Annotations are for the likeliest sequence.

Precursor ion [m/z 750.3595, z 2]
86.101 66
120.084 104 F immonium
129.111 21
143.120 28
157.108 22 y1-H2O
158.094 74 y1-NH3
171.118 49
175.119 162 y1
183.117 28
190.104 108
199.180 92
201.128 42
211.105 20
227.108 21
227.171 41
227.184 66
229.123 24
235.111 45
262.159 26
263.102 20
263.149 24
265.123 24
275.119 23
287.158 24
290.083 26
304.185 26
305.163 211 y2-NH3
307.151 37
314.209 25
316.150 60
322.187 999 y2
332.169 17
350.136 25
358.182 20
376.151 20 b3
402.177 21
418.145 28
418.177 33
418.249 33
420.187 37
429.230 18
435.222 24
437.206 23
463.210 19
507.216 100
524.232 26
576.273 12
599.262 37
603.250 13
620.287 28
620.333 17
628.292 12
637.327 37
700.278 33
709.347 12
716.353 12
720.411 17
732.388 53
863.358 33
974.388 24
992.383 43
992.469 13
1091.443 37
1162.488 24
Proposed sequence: M[Oxidation]LDIKYHNM[Oxidation]FR (prob. 90%)
Modified residues: oxidation on M1 and oxidation on M9 | Elemental formula: C66H102N18O18S2 | Calculated mass: 1498.7061 Da | Precursor error: -1.1 ppm | Matched intensity: 46% | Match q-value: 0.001 | Taxon: Helicobacter pylori | Observed mass: 1498.704 Da | Order not shown by the fragments: M1-D3, I4-M9

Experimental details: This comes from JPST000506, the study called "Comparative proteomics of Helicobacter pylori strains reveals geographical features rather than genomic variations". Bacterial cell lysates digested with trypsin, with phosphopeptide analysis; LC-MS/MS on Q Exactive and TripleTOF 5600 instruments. The sample was digested using trypsin.